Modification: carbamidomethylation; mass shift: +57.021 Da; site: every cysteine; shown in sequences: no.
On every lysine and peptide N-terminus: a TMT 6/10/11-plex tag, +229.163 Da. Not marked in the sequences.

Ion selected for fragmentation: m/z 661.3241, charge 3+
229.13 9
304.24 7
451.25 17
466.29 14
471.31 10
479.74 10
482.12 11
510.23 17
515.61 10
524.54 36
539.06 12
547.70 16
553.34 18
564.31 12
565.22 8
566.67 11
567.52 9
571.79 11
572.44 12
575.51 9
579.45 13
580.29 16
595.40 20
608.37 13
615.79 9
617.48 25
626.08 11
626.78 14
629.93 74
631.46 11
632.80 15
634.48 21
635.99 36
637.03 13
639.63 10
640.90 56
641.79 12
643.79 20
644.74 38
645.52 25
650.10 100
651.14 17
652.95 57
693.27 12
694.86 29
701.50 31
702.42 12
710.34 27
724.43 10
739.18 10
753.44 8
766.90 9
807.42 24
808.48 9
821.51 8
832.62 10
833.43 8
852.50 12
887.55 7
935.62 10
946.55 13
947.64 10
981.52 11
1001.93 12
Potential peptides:
1) SVGVEMNTQNELM[Oxidation]ER (prob. 99%)
Formula: C77[13C]4H137N22[15N]O30S2 | Theoretical neutral mass: 1980.9448 Da | Intensity explained: 18% | Bond coverage: 10 of 14 | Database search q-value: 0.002 | Protein: CDK5 regulatory subunit-associated protein 2 (CDK5RAP2, Q96SN8) | Protein positions: 1321-1335 | Organism: Homo sapiens
Matched peaks: 304.24 is y2 | 451.25 is y3 | 524.54 is b8²⁺ | 564.31 is y4 | 572.44 is b4 | 693.27 is y5 | 701.50 is b5 | 702.42 is b5 M+1 | 807.42 is y6 | 808.48 is y6 M+1 | 832.62 is b6 | 935.62 is y7 | 946.55 is b7

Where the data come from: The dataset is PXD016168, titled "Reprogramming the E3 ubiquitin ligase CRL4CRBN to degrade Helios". The specimen is from Homo sapiens. Recorded for this sample: run type: fraction series; strain: Jurkat; material: cells; health: T-cell acute lymphoblastic leukemia cell line; time: 4 hours; tmt channels: vehicle (DMSO) x3, ALV1 1 µM, ALV2 1 µM; fraction: 13. Enzymatic digestion was performed using trypsin. The mass spectrometer used was Orbitrap Fusion Lumos, with CID as the fragmentation method. Expect fragment mass errors of up to 0.5 m/z.